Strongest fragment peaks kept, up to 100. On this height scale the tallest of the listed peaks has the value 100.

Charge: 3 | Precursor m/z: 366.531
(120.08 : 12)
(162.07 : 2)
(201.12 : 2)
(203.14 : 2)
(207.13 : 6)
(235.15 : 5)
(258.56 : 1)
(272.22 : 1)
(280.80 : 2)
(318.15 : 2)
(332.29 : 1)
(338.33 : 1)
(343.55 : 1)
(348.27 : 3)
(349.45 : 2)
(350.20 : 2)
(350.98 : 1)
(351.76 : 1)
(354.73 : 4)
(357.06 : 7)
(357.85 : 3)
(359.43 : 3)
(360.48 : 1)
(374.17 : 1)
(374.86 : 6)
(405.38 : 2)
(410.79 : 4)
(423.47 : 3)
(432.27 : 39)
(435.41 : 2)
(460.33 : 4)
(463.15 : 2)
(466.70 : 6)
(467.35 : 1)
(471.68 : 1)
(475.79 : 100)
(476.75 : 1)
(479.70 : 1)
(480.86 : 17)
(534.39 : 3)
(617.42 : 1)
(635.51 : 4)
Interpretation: FSDITENK(+8)K(+8), firm, 99%
Formula: C35[13C]12H76N8[15N]4O17
Matched intensity: 68%
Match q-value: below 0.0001
Source protein: Lipoprotein (NWMN_0782, A0A0H3K6X5)
Protein positions: 167-175
Precursor neutral mass: 1096.571 Da
Residues the ladder does not order: E6-K9
Explained peaks: 120.08 [imm. F], 207.13 [a2], 235.15 [b2], 318.15 [y5 2+], 374.86 [y6 2+], 423.47 [y7-H2O 2+], 432.27 [y7 2+], 475.79 [y8 2+], 534.39 [y4], 635.51 [y5]

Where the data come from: The material is from Staphylococcus aureus subsp. aureus str. Newman. Proteolytic enzyme: trypsin. MS/MS fragmentation: CID. Fragment tolerance: 0.5 m/z.